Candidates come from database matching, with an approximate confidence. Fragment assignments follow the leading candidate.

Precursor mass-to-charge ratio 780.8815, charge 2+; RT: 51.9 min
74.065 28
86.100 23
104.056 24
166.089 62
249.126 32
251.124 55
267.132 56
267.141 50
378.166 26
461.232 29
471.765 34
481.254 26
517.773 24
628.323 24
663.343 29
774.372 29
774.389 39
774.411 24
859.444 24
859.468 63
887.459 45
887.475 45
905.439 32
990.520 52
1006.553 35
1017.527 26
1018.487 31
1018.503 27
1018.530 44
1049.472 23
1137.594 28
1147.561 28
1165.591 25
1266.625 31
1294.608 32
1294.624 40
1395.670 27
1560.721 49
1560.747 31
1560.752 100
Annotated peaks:
- y(1)+ +F, 166.09
- y(2)+ +T, 267.13
- b(6)+, 774.39
- b(7)+ +I, 887.48
- b(8)+ +M, 1018.53
- b(9)+ +F, 1165.59
- b(10)+ +E, 1294.62
- b(11)+ +T, 1395.67
- y(2)-H2O+, 249.13
- y(3)-H2O+, 378.17
- b(5)-H2O+, 628.32
- b(9)-H2O+, 1147.56
- a(8)+, 990.52
- a(9)+, 1137.59
- a(10)+, 1266.63
- parent+, 1560.75
Suggested sequence: REKMTQIMFETF - 99%
Modified residues: none | Elemental formula: C69H109N17O20S2 | Calculated monoisotopic mass: 1559.7476 Da | Mass error: +0.5 ppm | Bond coverage: 6 of 11 | Precursor neutral mass: 1559.748 Da | Order taken from the database: R1-Q6

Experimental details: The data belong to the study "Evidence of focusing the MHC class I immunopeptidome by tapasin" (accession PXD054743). Source species: Homo sapiens. The study asks whether the peptide-editing chaperone tapasin focuses the MHC class I peptide repertoire toward high-affinity ligands. MHC class I peptides were eluted from 721.220 cells engineered to express tapasin and one of three closely related allomorphs: HLA-B*44:02 (tapasin dependent), HLA-B*44:05 (tapasin independent) or HLA-B*44:05 W147A (tapasin dependent). The peptides of each line were fractionated into pools and analysed by mass spectrometry. No digest: the peptides were measured without adding a protease. Instrument = TripleTOF 5600.